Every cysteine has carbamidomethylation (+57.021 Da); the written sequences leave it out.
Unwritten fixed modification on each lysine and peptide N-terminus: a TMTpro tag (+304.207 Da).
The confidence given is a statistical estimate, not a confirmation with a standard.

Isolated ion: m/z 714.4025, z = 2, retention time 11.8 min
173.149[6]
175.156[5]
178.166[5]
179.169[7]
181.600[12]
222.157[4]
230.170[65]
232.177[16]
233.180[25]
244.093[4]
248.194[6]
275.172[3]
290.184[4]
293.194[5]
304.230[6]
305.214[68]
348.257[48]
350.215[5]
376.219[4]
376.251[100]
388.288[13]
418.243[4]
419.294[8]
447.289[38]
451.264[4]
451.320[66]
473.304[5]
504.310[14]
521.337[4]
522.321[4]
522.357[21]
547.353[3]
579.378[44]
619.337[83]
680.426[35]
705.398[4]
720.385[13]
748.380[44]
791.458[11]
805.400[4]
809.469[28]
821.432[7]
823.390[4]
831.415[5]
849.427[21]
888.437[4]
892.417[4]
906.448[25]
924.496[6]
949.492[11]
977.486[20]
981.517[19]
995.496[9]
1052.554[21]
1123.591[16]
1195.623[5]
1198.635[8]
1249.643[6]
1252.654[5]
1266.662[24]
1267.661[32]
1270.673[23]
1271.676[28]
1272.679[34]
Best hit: AAGDETGAK
Estimated confidence: 99%
Molecular formula: C48[13C]14H104N12[15N]4O21 | Calculated monoisotopic mass: 1426.7913 Da | Precursor mass error: -0.6 ppm | Explained intensity: 65% | Backbone bonds with an ion: 8 of 8 | Precursor neutral mass: 1426.790 Da | Residues whose order the peaks leave open: none
Peaks accounted for: 244.093 internal AGD, 305.214 cleaved tag, 348.257 a(1), 376.251 b(1), 419.294 a(2), 447.289 b(2), 451.320 y(1), 504.310 b(3), 522.357 y(2), 579.378 y(3), 619.337 b(4), 680.426 y(4), 705.398 parent-H2O^2+, 720.385 a(5), 748.380 b(5), 791.458 y(5)-H2O, 809.469 y(5), 821.432 a(6), 831.415 b(6)-H2O, 849.427 b(6), 888.437 b(7)-H2O, 906.448 b(7), 924.496 y(6), 949.492 a(8), 977.486 b(8), 981.517 y(7), 1052.554 y(8)

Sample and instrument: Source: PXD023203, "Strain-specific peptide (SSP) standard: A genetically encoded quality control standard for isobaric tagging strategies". Taxon: Mus musculus. Sample conditions: material: liver; mixed channels: liver from 8 mouse strains (129S1/SvImJ, A/J, C57BL/6J, CAST/EiJ, NOD/ShiLtJ, NZO/HlLtJ, PWK/PhJ, WSB/EiJ). The proteins underwent trypsin digestion. Precursors were fragmented using HCD; instrument: Orbitrap Eclipse.